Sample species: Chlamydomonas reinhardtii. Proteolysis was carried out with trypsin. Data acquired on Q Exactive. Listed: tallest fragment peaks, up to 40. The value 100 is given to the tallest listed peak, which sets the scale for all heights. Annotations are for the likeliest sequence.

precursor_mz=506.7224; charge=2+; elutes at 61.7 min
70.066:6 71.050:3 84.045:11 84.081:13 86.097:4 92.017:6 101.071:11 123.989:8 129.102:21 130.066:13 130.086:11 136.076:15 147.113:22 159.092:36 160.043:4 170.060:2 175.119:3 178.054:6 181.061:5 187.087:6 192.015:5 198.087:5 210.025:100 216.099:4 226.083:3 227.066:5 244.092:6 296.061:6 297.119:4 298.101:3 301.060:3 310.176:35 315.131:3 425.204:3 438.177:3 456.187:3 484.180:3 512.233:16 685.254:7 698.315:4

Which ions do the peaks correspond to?
159.092 is imm. W, 310.176 is y2, 147.113 is y1, 129.102 is y1-H2O, 512.233 is y4, 136.076 is imm. Y, 84.081 is imm. K-NH3, 130.086 is y1-NH3, 84.045 is imm. Q-NH3, 101.071 is a1, 685.254 is b6-H2O, 244.092 is b2, 227.066 is b2-NH3, 216.099 is a2, 698.315 is y5, 297.119 is b3-H2O, 226.083 is b2-H2O, 425.204 is y3, 315.131 is b3, 484.180 is b4-NH3, 298.101 is b3-NH3

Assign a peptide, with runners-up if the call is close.
QDAWSDYK, 0.99